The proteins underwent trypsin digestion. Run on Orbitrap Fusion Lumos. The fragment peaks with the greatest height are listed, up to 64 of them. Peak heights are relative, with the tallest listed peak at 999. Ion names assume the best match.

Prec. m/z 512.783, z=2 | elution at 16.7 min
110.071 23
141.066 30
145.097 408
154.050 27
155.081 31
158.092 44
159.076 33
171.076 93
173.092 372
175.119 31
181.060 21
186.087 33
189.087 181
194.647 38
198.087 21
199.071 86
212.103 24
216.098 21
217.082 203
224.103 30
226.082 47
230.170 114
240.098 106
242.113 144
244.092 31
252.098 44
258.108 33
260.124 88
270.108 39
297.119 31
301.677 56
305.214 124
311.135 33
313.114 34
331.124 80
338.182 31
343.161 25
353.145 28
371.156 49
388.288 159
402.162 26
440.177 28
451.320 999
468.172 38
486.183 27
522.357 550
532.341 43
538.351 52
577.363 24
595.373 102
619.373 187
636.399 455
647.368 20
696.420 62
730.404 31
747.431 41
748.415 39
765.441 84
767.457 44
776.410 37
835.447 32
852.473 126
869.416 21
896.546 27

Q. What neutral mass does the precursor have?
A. A neutral mass of 1023.551 Da follows from (m/z − 1.00728) × 2.

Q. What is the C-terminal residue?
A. Lysine, K.

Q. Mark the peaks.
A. 451.32 (y1 +K[+304.2071]), 522.36 (y2 +A), 636.40 (y3 +N), 765.44 (y4 +E), 852.47 (y5 +S), 173.09 (b2 +TA), 260.12 (b3 +S), 619.37 (y3-NH3), 747.43 (y4-H2O), 748.42 (y4-NH3), 835.45 (y5-NH3), 155.08 (b2-H2O), 242.11 (b3-H2O), 371.16 (b4-H2O), 486.18 (b5-NH3), 145.10 (a2), 141.07 (int. AS-H2O), 158.09 (int. NA-CO), 159.08 (int. AS), 186.09 (int. NA), 189.09 (int. SE-CO), 199.07 (int. SE-H2O), 216.10 (int. EN-CO), 217.08 (int. SE), 226.08 (int. EN-H2O), 244.09 (int. EN), 313.11 (int. SEN-H2O), 331.12 (int. SEN), 402.16 (int. ASEN), 305.21 (cleaved tag)

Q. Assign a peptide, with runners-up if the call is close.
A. TASENAK[+304.2071]
ID confidence: 99%

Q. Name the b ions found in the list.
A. b2 and b3.